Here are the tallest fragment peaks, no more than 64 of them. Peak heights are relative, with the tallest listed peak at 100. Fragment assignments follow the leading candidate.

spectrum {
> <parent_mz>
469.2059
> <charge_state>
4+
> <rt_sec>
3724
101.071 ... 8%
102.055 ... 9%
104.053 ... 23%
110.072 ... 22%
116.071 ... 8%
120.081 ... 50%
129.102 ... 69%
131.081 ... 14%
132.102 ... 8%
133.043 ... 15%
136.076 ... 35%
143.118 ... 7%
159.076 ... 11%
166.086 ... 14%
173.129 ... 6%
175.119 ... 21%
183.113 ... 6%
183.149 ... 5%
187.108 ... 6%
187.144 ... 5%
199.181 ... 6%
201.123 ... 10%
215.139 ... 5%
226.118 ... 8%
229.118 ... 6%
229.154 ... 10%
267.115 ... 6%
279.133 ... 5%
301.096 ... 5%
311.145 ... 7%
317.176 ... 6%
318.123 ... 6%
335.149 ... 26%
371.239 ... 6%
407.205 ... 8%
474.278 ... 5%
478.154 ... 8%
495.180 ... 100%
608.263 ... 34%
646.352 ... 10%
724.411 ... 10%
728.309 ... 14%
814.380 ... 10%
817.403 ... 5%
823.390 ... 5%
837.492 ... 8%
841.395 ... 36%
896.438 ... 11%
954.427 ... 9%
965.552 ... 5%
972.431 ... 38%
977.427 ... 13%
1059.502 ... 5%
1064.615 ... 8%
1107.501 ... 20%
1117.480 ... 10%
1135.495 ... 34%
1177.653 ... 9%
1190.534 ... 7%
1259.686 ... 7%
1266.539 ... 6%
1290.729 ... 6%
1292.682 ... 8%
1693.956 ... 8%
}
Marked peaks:
y(1)+ +R	175.119
y(2)+ +C[Carbamidomethyl]	335.149
y(3)+ +C[Carbamidomethyl]	495.180
y(4)+ +L	608.263
b(2)+ +GT	159.076
b(7)+	728.309
b(8)+ +L	841.395
b(9)+ +M	972.431
b(10)+ +Y	1135.495
b(11)+ +M	1266.539
y(2)-NH3+	318.123
y(3)-NH3+	478.154
b(3)-H2O+	301.096
b(8)-H2O+	823.390
b(9)-H2O+	954.427
b(10)-H2O+	1117.480
a(2)+	131.081
a(10)+	1107.501
immonium M	104.053
immonium H	110.072
immonium C(cam)	133.043
immonium Y	136.076
ID: GTC[Carbamidomethyl]SKGHLMYMLC[Carbamidomethyl]C[Carbamidomethyl]R
P(correct): 0.99
Not ruled out: -
Modifications: carbamidomethylation on C3, carbamidomethylation on C13 and carbamidomethylation on C14
Calculated monoisotopic mass: 1872.7926 Da
Precursor mass error: +1.0 ppm
Bonds covered: 9 of 14
Species: Mus musculus
Neutral mass: 1872.794 Da
Stretches of unproven order: G1-T2, C3-H7

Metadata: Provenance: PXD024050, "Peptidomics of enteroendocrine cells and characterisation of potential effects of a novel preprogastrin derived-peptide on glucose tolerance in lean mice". organism=Mus musculus. Measurement was carried out with no protease digestion. Analysis was carried out on Q Exactive.